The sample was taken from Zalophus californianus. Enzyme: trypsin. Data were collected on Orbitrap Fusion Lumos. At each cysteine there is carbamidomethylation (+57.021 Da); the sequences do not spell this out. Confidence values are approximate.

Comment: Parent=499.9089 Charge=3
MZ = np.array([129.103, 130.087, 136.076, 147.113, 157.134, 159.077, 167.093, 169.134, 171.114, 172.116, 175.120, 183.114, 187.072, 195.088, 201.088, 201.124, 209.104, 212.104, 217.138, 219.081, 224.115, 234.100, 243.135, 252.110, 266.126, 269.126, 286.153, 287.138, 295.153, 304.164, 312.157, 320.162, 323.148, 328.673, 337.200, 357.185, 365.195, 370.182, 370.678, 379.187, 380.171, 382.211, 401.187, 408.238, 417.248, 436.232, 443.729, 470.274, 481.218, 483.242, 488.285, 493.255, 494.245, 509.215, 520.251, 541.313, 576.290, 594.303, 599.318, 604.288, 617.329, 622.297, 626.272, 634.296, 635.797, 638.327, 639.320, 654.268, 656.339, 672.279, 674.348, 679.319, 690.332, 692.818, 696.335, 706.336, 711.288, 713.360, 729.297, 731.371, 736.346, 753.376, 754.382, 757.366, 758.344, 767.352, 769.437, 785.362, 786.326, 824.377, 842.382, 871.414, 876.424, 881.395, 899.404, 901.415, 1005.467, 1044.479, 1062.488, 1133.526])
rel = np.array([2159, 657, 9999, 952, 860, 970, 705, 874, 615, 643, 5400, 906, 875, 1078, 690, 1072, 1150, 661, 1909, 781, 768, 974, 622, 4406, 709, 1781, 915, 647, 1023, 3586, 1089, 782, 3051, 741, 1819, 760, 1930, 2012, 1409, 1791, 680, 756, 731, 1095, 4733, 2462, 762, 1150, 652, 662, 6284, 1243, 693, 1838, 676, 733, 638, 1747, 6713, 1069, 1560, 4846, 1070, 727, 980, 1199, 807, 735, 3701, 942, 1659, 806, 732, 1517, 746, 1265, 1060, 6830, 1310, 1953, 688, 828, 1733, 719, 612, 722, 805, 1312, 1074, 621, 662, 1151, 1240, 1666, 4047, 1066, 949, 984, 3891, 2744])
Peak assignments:
175.120 → y1 +R
304.164 → y2 +E
417.248 → y3 +L
488.285 → y4 +A
599.318 → y5 +E[Dehydrated]
656.339 → y6 +G
328.673 → y6²⁺
713.360 → y7 +G
357.185 → y7²⁺
876.424 → y8 +Y
1005.467 → y9 +E
1062.488 → y10 +G
1133.526 → y11 +A
635.797 → y12²⁺ +H
692.818 → y14²⁺ +GG
171.114 → b2 +LG
365.195 → b4 +GH
436.232 → b5 +A
493.255 → b6 +G
622.297 → b7 +E
785.362 → b8 +Y
842.382 → b9 +G
899.404 → b10 +G
286.153 → y2-H2O
287.138 → y2-NH3
470.274 → y4-H2O
638.327 → y6-H2O
320.162 → y6-NH3²⁺
696.335 → y7-NH3
1044.479 → y10-H2O
604.288 → b7-H2O
767.352 → b8-H2O
824.377 → b9-H2O
881.395 → b10-H2O
337.200 → a4
408.238 → a5
594.303 → a7
757.366 → a8
871.414 → a10
159.077 → internal GE-CO
167.093 → internal GH-CO
187.072 → internal GE
195.088 → internal GH
209.104 → internal HA
243.135 → internal LE
252.110 → internal GGH
266.126 → internal GHA
323.148 → internal GGHA
136.076 → imm Y
Candidates: {"LGGHAGEYGGE[Dehydrated]ALER": "likely, 75%", "anything else": "unlikely, 25%"}
Measured neutral mass: 1496.705 Da